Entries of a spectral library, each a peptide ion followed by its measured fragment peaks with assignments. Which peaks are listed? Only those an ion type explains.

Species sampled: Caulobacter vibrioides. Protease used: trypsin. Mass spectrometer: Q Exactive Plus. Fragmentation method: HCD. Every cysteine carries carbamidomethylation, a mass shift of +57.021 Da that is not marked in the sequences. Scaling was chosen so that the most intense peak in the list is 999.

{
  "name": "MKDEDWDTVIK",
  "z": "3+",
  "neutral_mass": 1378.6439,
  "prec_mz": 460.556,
  "MZ": [102.0552,104.0534,129.1024,130.0863,147.1129,159.0917,173.1287,183.1130,189.0870,199.0720,201.1234,217.0817,230.6592,242.1862,243.1166,244.1292,245.0764,260.1419,260.1967,274.1176,298.1396,302.1136,316.1475,359.2631,360.1028,372.7022,375.1688,488.1986,557.3293,575.3404,619.2381],
  "intensity": [30,582,965,322,581,999,154,26,34,29,212,102,29,51,27,35,110,80,544,30,303,41,142,151,88,34,81,109,90,353,171],
  "label": ["E immonium","M immonium","y1-H2O","y1-NH3","y1","W immonium","TV-CO internal","TV-H2O internal","DT-CO internal","DT-H2O internal","TV internal","DT internal","y4²⁺","y2-H2O","b2-NH3","KD internal","DE internal","b2","y2","DW-CO internal","DTV-H2O internal","DW internal","DTV internal","y3","DED internal","y6-NH3²⁺","b3","KDED internal","y5-H2O","y5","b5"]
}
Confidence: near certain